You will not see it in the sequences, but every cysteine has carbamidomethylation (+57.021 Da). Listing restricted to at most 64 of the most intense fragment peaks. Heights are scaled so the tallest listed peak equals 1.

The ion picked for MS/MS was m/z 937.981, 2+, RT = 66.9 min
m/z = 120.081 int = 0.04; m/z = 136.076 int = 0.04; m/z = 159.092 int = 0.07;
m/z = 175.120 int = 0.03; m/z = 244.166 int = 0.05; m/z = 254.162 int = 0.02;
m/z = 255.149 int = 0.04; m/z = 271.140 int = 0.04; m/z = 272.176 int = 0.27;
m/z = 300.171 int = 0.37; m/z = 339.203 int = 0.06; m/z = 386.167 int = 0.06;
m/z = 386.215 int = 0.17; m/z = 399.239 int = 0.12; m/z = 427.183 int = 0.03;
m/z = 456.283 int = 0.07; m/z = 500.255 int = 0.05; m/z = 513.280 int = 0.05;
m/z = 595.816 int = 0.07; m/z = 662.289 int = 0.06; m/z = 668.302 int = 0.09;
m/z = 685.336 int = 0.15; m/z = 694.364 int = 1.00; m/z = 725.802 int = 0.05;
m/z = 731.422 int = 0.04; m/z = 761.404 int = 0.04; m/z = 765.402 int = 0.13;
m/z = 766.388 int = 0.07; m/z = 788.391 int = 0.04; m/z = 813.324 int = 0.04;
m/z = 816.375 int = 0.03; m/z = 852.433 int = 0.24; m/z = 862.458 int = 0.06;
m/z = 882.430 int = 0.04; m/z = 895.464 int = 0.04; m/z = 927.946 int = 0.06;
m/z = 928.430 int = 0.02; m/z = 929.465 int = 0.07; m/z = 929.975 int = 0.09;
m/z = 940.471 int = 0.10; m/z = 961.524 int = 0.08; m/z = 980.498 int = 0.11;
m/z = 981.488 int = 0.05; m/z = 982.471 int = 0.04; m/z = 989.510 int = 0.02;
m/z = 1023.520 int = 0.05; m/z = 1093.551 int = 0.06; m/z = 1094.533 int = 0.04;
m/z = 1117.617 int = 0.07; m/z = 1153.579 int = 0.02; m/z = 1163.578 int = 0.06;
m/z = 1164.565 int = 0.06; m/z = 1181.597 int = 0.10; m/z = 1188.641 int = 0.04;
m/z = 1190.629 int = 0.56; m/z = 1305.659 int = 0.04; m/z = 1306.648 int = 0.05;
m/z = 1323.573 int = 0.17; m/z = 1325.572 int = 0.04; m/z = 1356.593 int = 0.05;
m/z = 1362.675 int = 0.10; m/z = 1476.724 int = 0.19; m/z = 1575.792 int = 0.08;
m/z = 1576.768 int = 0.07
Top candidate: WLVNGDPLQSAPPNPNR
Estimated confidence: confident, 98%
Could also be: none
Modified residues: none | Formula: C83H127N25O25 | Bonds covered: 12 of 16 | Protein: Neurofascin (Nfasc, P97685)
Explained peaks: 694.364: y6, 1190.629: y11, 300.171: b2, 272.176: a2, 852.433: y8, 1476.724: y14, 386.215: y3, 685.336: b6, 765.402: y7, 399.239: b3, 980.498: y9, 1181.597: b11, 1362.675: y13, 929.975: parent-NH3^2+ M+1, 668.302: b6-NH3, 1575.792: y15, 929.465: parent-NH3^2+, 159.092: immonium W, 595.816: y11^2+, 1164.565: b11-NH3, 339.203: PLQ internal, 386.167: VNGD internal, 1163.578: b11-H2O, 513.280: b4, 500.255: y4, 1023.520: b9, 788.391: y15^2+, 895.464: b8, 271.140: VNG internal, 1305.659: y12, 175.120: y1

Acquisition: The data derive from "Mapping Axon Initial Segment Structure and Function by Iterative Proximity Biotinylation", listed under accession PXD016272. The biological source of the sample is Rattus norvegicus. The study maps the proteome of the neuronal axon initial segment by proximity biotinylation in cultured rat hippocampal neurons. BirA* was fused to NF186, Ndel1 or Trim46 to target membrane, cytosolic and microtubule compartments, with a non-targeted mutant (NF186 lacking FIGQY) or a reversed fusion orientation as comparison. Biotinylated proteins were captured on streptavidin and quantified by spectral counts. Experimental condition: strain: Sprague-Dawley; material: primary hippocampal neurons; extract: streptavidin pull-down of biotinylated proteins. Proteolytic enzyme: trypsin. Fragmented using HCD.